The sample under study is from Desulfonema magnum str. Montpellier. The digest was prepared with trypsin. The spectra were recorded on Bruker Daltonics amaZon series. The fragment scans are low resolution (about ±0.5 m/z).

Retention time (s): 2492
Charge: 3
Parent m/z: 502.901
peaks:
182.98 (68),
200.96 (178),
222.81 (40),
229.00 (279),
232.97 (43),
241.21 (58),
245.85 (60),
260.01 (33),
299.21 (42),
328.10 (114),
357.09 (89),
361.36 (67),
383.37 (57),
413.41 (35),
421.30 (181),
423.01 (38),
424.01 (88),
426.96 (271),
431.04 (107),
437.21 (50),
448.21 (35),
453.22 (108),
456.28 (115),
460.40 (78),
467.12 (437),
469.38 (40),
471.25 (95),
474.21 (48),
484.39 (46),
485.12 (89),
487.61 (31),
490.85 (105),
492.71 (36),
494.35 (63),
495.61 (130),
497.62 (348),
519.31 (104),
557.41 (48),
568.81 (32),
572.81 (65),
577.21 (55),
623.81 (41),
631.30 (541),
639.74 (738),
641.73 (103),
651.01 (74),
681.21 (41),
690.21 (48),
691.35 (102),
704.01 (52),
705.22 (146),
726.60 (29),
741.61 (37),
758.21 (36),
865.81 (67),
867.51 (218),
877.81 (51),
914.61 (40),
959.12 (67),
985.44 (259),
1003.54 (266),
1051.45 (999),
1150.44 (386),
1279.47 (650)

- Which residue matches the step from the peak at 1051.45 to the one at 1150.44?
  The two peaks differ by 98.99; this matches valine (V), residue mass 99.07.

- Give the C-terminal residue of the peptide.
  Residue: lysine (K).

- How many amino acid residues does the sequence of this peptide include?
  14 amino acid residues.

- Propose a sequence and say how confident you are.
  - VEQVGGAAC[+57.0215]HMGYK, probability 0.99

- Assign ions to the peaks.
  469.38: y8++; 497.62: y9++ +G; 1051.45: y10 +G; 1150.44: y11 +V; 639.74: y12++ +Q; 426.96: y12+++; 229.00: b2 +VE; 357.09: b3 +Q; 456.28: b4 +V; 200.96: a2

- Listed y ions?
  y8, y9, y10, y11 and y12.